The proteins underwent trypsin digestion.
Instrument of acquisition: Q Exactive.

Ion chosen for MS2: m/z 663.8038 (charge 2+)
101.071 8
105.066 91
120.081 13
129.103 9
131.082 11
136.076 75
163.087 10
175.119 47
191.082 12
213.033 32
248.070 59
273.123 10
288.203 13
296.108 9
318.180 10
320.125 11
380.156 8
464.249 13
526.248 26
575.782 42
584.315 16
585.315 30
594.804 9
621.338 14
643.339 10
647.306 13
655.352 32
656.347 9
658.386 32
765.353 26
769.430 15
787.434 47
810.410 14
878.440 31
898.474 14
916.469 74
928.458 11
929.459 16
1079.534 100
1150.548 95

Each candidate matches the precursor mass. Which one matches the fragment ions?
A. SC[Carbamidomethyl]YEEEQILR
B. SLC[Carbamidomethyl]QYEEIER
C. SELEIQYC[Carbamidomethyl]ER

Choice A (SC[Carbamidomethyl]YEEEQILR). Totals of matched b and y ions: 7 for A, 1 for B and 1 for C.

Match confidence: 99%
Assigned peaks: 175.119 y1 | 288.203 y2 | 658.386 y5 | 787.434 y6 | 916.469 y7 | 1079.534 y8 | 248.070 b2 | 769.430 y6-H2O | 898.474 y7-H2O | 101.071 immonium Q | 136.076 immonium Y